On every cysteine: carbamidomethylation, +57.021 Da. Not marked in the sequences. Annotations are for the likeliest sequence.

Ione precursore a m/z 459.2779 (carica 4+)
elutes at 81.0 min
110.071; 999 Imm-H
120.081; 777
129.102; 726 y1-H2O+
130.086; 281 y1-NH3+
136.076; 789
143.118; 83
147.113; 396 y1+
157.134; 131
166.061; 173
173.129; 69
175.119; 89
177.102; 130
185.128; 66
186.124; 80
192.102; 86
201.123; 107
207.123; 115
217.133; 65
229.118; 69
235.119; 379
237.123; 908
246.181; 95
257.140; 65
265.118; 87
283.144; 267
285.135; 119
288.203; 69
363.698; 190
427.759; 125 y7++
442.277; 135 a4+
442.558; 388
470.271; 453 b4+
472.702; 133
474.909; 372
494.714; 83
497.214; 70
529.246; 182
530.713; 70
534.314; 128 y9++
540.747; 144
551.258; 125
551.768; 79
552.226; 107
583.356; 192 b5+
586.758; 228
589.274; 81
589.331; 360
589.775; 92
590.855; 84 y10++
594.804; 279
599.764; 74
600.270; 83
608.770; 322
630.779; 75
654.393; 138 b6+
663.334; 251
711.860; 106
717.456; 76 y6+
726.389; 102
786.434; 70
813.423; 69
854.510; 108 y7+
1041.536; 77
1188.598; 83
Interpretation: LRAEIAINVHLDTLKK
Est. probability: 90%
Also possible: none in contention
Modified residues: none
Elemental formula: C82H144N24O23
Mass error: -0.6 ppm
Intensity explained: 30%
Backbone bonds with an ion: 7 of 15
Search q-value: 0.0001
From protein: Cyclic nucleotide-gated channel alpha-1 (CNGA1, Q00194)
Protein positions: 459-474
Organism: Bos taurus
Neutral mass: 1833.082 Da
Residues the ladder does not order: L1-E4, N8-V9, L11-K15

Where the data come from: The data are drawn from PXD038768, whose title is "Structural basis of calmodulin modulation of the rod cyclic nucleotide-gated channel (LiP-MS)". Organism: Bos taurus. Sample conditions: material: rod outer segment membranes. Peptides were produced with trypsin as the protease. Spectra were recorded on Orbitrap Exploris 480 using HCD fragmentation.